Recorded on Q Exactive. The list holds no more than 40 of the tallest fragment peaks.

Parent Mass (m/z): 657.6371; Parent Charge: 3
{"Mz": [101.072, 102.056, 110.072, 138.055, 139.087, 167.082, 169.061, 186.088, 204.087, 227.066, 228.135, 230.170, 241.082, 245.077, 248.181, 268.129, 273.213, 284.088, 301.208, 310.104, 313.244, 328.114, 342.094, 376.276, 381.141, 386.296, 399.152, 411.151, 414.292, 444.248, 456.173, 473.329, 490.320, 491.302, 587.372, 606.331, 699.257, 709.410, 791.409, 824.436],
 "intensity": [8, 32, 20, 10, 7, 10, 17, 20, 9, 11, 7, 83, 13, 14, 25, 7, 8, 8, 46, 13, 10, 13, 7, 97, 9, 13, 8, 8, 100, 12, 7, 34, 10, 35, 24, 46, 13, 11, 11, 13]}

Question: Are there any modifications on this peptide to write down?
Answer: Yes, specifically a TMT 6/10/11-plex tag on the N-terminus, phosphorylation on S4 and a TMT 6/10/11-plex tag on K13.

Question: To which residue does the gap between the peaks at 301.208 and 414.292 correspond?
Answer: The two peaks differ by 113.084; this matches leucine or isoleucine (L/I), residue mass 113.084.

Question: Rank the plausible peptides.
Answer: [TMT6plex]-ALPS[Phospho]EDEEGQDDK[TMT6plex], probability 0.99

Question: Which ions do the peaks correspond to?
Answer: Q immonium 101.072 | E immonium 102.056 | int GQ 186.088 | int ED-H2O 227.066 | tag ion 230.170 | int ED 245.077 | a1 273.213 | b1 301.208 | y1 376.276 | a2 386.296 | b2 414.292 | y2 491.302 | y3 606.331 | b5-H3PO4 709.410 | y5 791.409 | b6-H3PO4 824.436

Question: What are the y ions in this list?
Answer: y1, y2, y3 and y5.

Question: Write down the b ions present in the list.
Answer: b1 and b2.

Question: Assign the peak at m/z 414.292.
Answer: m/z 414.292 = b2; the first 2 residues (AL), charge 1+.

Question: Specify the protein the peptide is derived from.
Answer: Nesprin-1 (SYNE1, Q8NF91), residues 8302 to 8314.